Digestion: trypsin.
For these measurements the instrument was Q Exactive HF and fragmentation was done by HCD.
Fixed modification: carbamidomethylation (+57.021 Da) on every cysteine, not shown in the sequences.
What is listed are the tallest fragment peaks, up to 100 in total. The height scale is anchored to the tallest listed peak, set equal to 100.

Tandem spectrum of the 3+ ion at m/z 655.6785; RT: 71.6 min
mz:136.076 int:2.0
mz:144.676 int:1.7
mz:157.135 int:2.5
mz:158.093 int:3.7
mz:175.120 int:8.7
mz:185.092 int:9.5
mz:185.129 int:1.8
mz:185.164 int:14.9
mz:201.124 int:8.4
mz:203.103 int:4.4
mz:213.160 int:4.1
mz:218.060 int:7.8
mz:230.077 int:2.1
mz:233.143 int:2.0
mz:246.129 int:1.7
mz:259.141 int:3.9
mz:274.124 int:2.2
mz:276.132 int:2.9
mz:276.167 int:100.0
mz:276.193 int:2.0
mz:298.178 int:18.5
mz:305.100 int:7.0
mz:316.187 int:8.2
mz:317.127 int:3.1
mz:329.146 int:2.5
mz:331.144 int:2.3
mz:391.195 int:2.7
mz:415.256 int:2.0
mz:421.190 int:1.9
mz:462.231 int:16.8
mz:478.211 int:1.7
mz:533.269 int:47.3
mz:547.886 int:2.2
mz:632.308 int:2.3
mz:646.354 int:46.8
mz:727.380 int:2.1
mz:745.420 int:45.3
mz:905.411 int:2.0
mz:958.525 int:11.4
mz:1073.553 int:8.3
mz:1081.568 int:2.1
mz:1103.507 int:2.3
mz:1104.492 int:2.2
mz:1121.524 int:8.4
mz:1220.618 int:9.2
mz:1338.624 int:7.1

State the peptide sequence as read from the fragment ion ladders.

The 3+ precursor at m/z 655.6785 corresponds to a neutral mass of 1964.014 Da.

The y series goes from the C-terminus, and its starting value is water plus a proton (19.018):
y1 175.120: +156.102 = R
y2 276.167: +101.047 = T
y3 391.195: +115.028 = D
y4 462.231: +71.036 = A
y5 533.269: +71.038 = A
y6 646.354: +113.085 = L/I
y7 745.420: +99.066 = V
y ion 958.525: +213.105 = a gap that fits G + R, or N + V (order open)
y ion 1073.553: +115.028 = D
Between the last y ion and the whole peptide (MH+): 891.47 = an unresolved gap

b series, N-terminal residue first, counted from a proton (1.007):
b2 203.103: +202.096 = a gap that fits A + M, or T + T (order open)
b3 316.187: +113.084 = L/I
b4 415.256: +99.069 = V
b6 632.308: +217.052 = a gap that fits C(+57.02) + G (order open)
b ion 1121.524: +489.216 = an unresolved gap

The complement of y 1073.553 lies 260.17 from b 632.308: a gap that fits F + L/I (order open)
The complement of y 958.525 lies 114.02 from b 1121.524: an unresolved gap
The complement of y 745.420 lies 99.08 from b 1121.524: V

Reading, N- to C-terminus: (202.096 Da)LV(217.052 Da)(260.17 Da)D(114.02 Da)VVLAADTR (unresolved stretches are given as masses). Read L as L or I.

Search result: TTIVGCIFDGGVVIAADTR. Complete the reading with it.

TT accounts for the 202.096 gap (calc. 202.095).
GC[Carbamidomethyl] accounts for the 217.052 gap (calc. 217.052).
IF accounts for the 260.17 gap (calc. 260.152).
GG accounts for the 114.02 gap (calc. 114.043).
Total: 1964.004 Da calculated, 1964.014 Da from the precursor.

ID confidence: 99%
Interpreted peaks: [(157.135, "int. IA-CO"), (158.093, "y1-NH3"), (175.120, "y1"), (185.092, "b2-H2O"), (185.129, "int. IA"), (185.164, "int. IV-CO"), (203.103, "b2"), (213.160, "int. IV"), (218.060, "int. GC"), (230.077, "int. DGG"), (246.129, "int. CI-CO"), (259.141, "y2-NH3"), (274.124, "int. CI"), (276.167, "y2"), (298.178, "b3-H2O"), (316.187, "b3"), (317.127, "int. VGC"), (329.146, "int. DGGV"), (331.144, "int. GCI"), (391.195, "y3"), (415.256, "b4"), (421.190, "int. CIF"), (462.231, "y4"), (478.211, "int. GCIF"), (533.269, "y5"), (632.308, "b6"), (646.354, "y6"), (727.380, "b7-H2O"), (745.420, "y7"), (958.525, "y10"), (1073.553, "y11"), (1121.524, "b11")]